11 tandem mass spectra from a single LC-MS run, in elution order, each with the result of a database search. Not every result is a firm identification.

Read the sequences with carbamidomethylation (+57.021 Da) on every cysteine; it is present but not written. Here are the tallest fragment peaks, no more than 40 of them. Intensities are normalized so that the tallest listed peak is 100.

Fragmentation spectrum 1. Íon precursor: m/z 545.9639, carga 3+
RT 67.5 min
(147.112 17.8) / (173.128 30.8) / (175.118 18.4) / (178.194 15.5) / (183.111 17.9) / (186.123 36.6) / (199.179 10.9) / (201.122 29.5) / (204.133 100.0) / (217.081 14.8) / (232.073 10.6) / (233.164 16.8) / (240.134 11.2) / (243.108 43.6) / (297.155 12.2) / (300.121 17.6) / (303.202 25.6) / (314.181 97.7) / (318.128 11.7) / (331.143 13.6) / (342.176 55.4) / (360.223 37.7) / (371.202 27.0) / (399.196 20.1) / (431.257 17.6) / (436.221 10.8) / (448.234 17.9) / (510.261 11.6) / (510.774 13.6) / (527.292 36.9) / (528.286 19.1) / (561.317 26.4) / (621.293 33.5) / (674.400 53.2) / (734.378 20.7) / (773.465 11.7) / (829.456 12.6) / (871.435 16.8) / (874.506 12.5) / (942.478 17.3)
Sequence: VTAE[-18.0106]VVLAHLGGGSTSR - 25% / VT[-18.0106]AEVVLAHLGGGSTSR - 10%
Same sequence; the site is what is uncertain.
Assigned peaks (first sequence): {"173.128": "a(2)+", "175.118": "y(1)+", "183.111": "b(2)-H2O+", "201.122": "b(2)+", "436.221": "y(9)++", "528.286": "y(11)++", "621.293": "y(7)+", "734.378": "y(8)+", "871.435": "y(9)+", "942.478": "y(10)+"}

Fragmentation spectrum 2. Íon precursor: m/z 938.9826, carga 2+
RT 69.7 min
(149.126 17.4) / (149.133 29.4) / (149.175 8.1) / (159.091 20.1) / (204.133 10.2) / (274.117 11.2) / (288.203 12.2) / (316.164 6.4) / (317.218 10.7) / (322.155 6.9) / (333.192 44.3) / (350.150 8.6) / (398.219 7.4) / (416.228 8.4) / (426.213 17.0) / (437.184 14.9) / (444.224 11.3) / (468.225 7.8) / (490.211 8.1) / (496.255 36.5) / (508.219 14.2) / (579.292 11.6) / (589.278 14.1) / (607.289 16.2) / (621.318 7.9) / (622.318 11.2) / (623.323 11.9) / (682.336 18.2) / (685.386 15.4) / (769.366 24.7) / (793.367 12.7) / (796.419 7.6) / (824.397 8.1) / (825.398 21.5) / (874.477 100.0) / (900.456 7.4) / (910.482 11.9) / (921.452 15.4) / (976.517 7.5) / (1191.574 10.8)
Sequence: ITSSNFLHYQPAAELGK as its M+1 isotope - 80%
Assigned peaks: {"204.133": "y(2)+", "317.218": "y(3)+", "398.219": "y(8)-H2O++", "685.386": "y(7)+", "796.419": "y(8)-NH3+", "900.456": "b(8)+", "976.517": "y(9)+", "1191.574": "b(10)+"}

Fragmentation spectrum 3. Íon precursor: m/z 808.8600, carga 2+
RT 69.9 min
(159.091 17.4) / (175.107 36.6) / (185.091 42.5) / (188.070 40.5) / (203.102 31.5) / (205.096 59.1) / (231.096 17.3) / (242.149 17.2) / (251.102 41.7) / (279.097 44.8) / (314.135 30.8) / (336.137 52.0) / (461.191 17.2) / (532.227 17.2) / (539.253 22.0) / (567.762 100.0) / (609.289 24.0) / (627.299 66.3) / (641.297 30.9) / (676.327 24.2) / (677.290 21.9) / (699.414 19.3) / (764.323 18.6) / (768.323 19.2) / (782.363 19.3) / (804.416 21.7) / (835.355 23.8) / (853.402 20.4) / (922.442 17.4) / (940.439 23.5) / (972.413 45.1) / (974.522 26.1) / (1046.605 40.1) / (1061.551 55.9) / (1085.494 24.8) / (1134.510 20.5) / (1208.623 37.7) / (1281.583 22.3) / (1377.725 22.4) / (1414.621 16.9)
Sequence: TTEEALHASHGFMW - 99%
Taxon: Homo sapiens | Termini: one end was not made by the enzyme
Assigned peaks: {"159.091": "Imm-W", "175.107": "a(2)+", "185.091": "b(2)-H2O+", "203.102": "b(2)+", "205.096": "y(1)+", "231.096": "int TE", "314.135": "b(3)-H2O+", "336.137": "y(2)+", "461.191": "b(4)+", "532.227": "b(5)+", "539.253": "b(10)++", "567.762": "b(11)++", "627.299": "b(6)-H2O+", "641.297": "b(12)++", "677.290": "y(5)+", "764.323": "y(6)+", "782.363": "b(7)+", "835.355": "y(7)+", "853.402": "b(8)+", "922.442": "b(9)-H2O+", "940.439": "b(9)+", "972.413": "y(8)+", "1085.494": "y(9)+", "1134.510": "b(11)+", "1281.583": "b(12)+", "1414.621": "y(12)+"}

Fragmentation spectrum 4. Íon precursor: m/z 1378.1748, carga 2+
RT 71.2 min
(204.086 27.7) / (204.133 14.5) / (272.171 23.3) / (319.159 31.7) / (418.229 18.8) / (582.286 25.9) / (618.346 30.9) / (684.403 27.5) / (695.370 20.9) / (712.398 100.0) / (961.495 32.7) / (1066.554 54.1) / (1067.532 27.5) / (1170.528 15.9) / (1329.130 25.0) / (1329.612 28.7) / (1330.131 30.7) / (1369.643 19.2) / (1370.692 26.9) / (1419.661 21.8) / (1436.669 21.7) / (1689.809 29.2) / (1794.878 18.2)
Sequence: KGDGLQLPAADGAAASNAADSANASLVN[+0.9840]GK - 90%
Taxon: Homo sapiens
Assigned peaks: {"204.133": "y(2)+", "319.159": "y(3)+", "418.229": "y(4)+", "582.286": "b(6)-NH3+", "618.346": "y(6)+", "684.403": "a(7)+", "695.370": "b(7)-NH3+", "712.398": "b(7)+", "961.495": "y(10)+", "1066.554": "b(11)+", "1419.661": "y(15)+", "1689.809": "y(19)+", "1794.878": "b(20)+"}

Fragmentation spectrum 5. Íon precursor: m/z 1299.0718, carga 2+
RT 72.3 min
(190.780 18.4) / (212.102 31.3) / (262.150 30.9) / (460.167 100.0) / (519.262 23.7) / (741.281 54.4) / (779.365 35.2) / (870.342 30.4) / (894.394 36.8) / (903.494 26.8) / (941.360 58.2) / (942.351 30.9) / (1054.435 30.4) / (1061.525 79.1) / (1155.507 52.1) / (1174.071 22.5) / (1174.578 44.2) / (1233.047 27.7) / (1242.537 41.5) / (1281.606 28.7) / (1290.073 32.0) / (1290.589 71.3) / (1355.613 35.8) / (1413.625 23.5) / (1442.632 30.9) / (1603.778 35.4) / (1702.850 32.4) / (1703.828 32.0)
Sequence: TPSELHNDNFSLSTIAEGSHPNDD - 90%
Termini: one end was not made by the enzyme
Assigned peaks: {"212.102": "int PN", "460.167": "y(4)+", "741.281": "y(7)+", "779.365": "b(7)+", "894.394": "b(8)+", "941.360": "y(9)+", "1054.435": "y(10)+", "1155.507": "b(10)+", "1242.537": "b(11)+", "1290.073": "prec-H2O++", "1355.613": "b(12)+", "1442.632": "b(13)+"}

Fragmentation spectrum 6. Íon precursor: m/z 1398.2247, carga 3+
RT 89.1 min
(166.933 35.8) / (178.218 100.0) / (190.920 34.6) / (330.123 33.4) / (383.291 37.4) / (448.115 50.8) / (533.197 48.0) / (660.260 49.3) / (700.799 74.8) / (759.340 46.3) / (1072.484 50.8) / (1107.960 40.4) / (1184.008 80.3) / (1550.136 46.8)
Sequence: GDCDLPEFCPGDSSQCPPDVSLGDGEPCAGGQAVCMHGR as its M+1 isotope - 60%
Assigned peaks: {"448.115": "b(4)+", "660.260": "y(5)+", "700.799": "y(13)++", "759.340": "y(6)+", "1072.484": "y(10)+", "1184.008": "y(23)++"}

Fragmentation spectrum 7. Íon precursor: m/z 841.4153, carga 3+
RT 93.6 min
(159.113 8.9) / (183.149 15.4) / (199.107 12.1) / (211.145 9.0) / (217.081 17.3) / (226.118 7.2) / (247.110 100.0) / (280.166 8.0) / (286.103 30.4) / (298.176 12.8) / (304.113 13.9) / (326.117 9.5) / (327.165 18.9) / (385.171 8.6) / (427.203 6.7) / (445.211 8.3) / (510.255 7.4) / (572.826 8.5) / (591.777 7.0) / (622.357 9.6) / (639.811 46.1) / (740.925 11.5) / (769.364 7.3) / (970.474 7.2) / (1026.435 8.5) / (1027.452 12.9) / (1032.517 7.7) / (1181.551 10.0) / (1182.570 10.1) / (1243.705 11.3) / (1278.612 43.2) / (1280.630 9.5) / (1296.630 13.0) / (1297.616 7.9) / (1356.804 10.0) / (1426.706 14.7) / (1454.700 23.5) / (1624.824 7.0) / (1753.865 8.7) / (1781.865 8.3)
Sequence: SAPLYQRPGYYSAPQTPLSPTPM - 60%
Assigned peaks: {"183.149": "int PL-CO", "199.107": "int TP", "211.145": "int PL", "226.118": "int PQ", "247.110": "y(2)+", "280.166": "int PLS-H2O", "298.176": "int PLS", "327.165": "int PQT", "427.203": "y(4)-H2O+", "445.211": "y(4)+", "639.811": "b(11)-H2O++", "1182.570": "y(21)++", "1278.612": "b(11)-H2O+", "1296.630": "b(11)+", "1426.706": "a(13)+", "1454.700": "b(13)+"}

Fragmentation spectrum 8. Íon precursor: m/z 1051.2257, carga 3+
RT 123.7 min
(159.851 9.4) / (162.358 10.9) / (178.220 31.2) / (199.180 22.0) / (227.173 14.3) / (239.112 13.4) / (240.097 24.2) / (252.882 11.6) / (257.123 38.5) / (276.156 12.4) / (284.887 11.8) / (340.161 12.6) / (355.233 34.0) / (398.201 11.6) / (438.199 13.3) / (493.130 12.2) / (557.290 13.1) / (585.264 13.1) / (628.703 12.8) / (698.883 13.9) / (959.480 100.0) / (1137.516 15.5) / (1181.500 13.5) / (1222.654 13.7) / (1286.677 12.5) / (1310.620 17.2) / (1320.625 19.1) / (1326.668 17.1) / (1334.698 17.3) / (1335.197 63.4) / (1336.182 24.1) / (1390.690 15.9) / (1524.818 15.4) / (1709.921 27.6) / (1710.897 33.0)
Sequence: LIQQPQNASMFVN[+0.9840]RPALGILPPENFVEK - 40% / LIQQPQN[+0.9840]ASMFVNRPALGILPPENFVEK - 30%
Same sequence; the site is what is uncertain.
Assigned peaks (first sequence): {"199.180": "a(2)+", "227.173": "b(2)+", "257.123": "int QQ", "276.156": "y(2)+", "340.161": "int PQN", "355.233": "b(3)+", "438.199": "int PPEN", "959.480": "y(8)+", "1222.654": "y(22)++", "1286.677": "y(23)++", "1326.668": "y(24)-NH3++", "1335.197": "y(24)++", "1390.690": "y(25)-NH3++"}

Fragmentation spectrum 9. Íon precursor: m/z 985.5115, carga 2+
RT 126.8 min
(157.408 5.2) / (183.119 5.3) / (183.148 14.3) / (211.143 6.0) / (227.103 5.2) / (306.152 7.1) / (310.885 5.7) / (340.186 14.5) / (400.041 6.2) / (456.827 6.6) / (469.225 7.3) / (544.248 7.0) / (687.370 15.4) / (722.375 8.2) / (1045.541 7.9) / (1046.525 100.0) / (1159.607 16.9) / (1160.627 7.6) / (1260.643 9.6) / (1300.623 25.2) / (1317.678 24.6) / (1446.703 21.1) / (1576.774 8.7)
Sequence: IAPLEEGTLPFN[+0.9840]LAEAQR - 85%
Taxon: Homo sapiens
Assigned peaks: {"183.148": "int PL-CO", "211.143": "int PL", "340.186": "int PLE", "469.225": "int PLEE", "687.370": "y(6)+", "1046.525": "y(9)+", "1159.607": "y(10)+", "1260.643": "y(11)+", "1300.623": "y(12)-NH3+", "1317.678": "y(12)+", "1446.703": "y(13)+"}

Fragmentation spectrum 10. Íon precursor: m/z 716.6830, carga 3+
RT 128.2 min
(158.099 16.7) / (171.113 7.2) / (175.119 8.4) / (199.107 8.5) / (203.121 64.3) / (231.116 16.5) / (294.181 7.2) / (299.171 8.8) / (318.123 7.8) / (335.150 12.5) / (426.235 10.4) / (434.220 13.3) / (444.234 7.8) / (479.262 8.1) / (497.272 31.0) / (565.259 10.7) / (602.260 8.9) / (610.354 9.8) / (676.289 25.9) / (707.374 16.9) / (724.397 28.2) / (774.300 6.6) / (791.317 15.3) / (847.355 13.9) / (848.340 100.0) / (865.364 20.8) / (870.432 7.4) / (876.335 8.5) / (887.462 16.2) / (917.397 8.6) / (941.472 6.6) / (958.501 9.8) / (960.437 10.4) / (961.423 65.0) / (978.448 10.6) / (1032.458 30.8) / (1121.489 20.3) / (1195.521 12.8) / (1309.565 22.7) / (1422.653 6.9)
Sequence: none found

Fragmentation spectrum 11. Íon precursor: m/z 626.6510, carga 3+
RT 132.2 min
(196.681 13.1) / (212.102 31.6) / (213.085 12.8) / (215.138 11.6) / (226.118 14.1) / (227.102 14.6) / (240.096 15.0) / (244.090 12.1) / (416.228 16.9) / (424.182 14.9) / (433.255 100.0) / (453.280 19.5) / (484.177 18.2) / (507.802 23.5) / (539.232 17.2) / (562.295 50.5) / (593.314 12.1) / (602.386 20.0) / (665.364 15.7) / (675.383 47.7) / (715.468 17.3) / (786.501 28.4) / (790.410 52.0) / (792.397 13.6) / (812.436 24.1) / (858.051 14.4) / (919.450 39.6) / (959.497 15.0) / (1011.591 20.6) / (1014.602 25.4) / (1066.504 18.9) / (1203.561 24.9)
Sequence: KIPNPDFFEDLEPFR[+14.0157] - 85%
Taxon: Homo sapiens
Assigned peaks: {"212.102": "int PN", "213.085": "int PD", "227.102": "int EP", "416.228": "y(3)-NH3+", "424.182": "int PNPD", "433.255": "y(3)+", "453.280": "b(4)+", "562.295": "y(4)+", "665.364": "b(6)+", "675.383": "y(5)+", "790.410": "y(6)+", "812.436": "b(7)+", "919.450": "y(7)+", "959.497": "b(8)+", "1066.504": "y(8)+", "1203.561": "b(10)+"}

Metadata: The sample originates from Homo sapiens. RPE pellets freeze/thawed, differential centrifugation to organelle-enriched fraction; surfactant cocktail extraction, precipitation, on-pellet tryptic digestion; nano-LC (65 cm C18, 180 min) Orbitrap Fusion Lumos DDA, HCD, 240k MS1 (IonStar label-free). Conditions of this sample: material: retinal pigment epithelium, organelle-enriched fraction; clinical group: no AMD (Minnesota Grading System stage 1). Digestion was done with trypsin. Instrument | Orbitrap Fusion Lumos.